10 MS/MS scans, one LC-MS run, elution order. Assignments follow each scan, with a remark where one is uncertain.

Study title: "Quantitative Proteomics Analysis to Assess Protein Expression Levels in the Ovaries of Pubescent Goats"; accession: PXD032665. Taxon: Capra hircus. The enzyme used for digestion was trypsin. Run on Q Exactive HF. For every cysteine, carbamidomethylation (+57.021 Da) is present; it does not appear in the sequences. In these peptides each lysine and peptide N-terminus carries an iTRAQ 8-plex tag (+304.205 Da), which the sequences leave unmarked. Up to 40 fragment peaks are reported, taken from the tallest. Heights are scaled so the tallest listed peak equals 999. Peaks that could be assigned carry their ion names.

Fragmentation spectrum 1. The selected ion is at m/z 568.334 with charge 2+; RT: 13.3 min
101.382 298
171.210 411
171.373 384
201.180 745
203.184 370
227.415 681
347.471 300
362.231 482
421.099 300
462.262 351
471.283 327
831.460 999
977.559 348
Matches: no peptide assigned

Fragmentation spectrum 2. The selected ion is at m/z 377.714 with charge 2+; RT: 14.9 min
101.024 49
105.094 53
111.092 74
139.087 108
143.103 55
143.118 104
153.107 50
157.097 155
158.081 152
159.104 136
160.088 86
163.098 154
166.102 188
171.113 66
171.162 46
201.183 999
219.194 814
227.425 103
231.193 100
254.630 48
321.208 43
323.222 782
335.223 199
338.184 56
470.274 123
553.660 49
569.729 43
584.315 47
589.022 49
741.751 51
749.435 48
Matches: none found

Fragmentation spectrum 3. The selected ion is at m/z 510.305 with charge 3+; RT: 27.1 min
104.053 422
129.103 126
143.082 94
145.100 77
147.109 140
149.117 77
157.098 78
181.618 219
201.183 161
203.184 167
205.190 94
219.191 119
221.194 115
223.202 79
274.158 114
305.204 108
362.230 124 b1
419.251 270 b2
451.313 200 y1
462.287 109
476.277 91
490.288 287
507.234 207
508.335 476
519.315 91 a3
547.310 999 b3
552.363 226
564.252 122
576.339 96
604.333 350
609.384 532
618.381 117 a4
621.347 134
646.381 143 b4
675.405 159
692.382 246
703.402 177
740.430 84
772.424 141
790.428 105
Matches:
- GGQVREFK [75%]

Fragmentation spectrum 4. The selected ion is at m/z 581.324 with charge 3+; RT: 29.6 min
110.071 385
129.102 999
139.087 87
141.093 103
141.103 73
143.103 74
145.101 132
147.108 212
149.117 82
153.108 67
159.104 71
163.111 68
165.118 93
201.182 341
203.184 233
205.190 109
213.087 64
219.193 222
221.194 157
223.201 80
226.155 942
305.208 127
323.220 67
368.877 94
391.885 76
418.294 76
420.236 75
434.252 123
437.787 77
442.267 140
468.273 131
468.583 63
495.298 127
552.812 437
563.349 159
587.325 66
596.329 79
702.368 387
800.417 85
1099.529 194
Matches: no confident match

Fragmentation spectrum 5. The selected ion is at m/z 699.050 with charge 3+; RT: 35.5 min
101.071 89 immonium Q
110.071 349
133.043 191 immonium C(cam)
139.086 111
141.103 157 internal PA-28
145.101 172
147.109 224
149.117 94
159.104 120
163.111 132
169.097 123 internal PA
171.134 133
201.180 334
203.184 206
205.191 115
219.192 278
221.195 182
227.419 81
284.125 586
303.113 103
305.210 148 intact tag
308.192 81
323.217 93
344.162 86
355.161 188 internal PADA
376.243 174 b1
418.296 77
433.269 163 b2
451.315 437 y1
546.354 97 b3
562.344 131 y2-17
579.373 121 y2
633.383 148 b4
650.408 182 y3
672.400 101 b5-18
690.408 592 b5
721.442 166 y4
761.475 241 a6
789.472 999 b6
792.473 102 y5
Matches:
- AGLSGVPADACAAAQK [99%]
Explained intensity: 56% | Backbone bonds with an ion: 11 of 15 | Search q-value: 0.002 | Protein's organism: Capra hircus

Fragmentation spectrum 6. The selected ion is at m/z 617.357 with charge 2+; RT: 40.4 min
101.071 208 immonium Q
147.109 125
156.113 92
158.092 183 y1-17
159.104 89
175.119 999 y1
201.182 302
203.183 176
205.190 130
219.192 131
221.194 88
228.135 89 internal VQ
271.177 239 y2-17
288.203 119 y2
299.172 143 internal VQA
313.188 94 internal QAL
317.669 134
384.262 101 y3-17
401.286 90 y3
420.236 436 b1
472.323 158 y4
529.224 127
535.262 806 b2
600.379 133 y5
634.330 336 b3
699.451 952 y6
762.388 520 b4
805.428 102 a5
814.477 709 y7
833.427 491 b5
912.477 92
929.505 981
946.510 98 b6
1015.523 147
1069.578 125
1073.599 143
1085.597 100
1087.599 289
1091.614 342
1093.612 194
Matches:
- DDVQALLR [99%]
Explained intensity: 65% | Backbone bonds with an ion: 7 of 7 | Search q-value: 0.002

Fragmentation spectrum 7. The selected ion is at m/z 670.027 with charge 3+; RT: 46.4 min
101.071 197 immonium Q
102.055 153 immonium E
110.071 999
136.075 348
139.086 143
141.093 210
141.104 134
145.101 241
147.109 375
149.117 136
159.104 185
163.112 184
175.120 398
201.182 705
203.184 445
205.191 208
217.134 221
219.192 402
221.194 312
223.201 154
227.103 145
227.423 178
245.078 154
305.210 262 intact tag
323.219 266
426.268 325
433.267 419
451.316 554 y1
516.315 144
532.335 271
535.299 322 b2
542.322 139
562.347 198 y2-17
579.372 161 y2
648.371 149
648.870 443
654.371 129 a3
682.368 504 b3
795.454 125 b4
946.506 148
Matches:
- TEFISSTDPFQK [70%]

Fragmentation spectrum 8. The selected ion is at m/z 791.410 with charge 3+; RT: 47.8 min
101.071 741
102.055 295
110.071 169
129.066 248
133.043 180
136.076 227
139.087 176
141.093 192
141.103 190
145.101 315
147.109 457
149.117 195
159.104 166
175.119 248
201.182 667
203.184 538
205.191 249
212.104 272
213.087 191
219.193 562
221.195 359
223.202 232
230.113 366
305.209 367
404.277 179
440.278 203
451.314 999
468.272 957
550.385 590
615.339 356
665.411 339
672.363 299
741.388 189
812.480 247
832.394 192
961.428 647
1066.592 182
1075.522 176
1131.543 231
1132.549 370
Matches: no confident match

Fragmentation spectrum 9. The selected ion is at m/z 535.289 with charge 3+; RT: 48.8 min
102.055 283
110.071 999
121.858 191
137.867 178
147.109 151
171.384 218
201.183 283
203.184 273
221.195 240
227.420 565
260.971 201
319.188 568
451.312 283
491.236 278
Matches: unidentified

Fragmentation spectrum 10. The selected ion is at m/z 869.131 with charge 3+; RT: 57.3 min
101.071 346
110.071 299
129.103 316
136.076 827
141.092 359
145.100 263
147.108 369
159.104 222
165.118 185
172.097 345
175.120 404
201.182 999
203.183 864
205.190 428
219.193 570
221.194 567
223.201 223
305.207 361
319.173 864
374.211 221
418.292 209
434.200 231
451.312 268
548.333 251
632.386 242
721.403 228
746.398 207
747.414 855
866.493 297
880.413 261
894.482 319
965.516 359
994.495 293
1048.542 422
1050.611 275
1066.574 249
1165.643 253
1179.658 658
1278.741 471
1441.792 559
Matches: unknown